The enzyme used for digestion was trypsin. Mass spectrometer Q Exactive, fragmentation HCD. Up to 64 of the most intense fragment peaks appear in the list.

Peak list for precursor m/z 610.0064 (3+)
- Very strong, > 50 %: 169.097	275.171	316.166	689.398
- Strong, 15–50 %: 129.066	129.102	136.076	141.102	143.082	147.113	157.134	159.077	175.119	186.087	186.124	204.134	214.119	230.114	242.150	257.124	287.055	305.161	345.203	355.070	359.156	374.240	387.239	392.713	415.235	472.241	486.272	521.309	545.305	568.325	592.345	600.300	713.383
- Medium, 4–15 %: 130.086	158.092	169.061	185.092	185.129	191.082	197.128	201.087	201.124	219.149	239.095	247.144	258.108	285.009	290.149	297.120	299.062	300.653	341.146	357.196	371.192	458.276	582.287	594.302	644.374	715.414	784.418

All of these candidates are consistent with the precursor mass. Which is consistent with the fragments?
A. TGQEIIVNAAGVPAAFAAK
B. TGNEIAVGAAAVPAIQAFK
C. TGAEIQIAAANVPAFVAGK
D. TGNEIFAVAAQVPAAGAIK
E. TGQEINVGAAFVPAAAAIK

C: TGAEIQIAAANVPAFVAGK. Matched b and y ions: 2 for A, 3 for B, 15 for C, 2 for D and 2 for E.

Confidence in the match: 0.99
Peak labels:
mz,ion
689.40,y7
316.17,PAF internal
275.17,y3
159.08,b2
600.30,b6
129.10,y1-H2O
186.12,y2-H2O
359.16,b4
415.24,VPAF internal
204.13,y2
230.11,b3
345.20,y7 2+
214.12,AAA internal
486.27,PAFVA internal
374.24,y4
521.31,y5
472.24,b5
713.38,b7
147.11,y1
592.35,y6
257.12,AAN internal
130.09,y1-NH3
341.15,b4-H2O
371.19,EIQ internal
582.29,b6-H2O
258.11,GAE internal
784.42,b8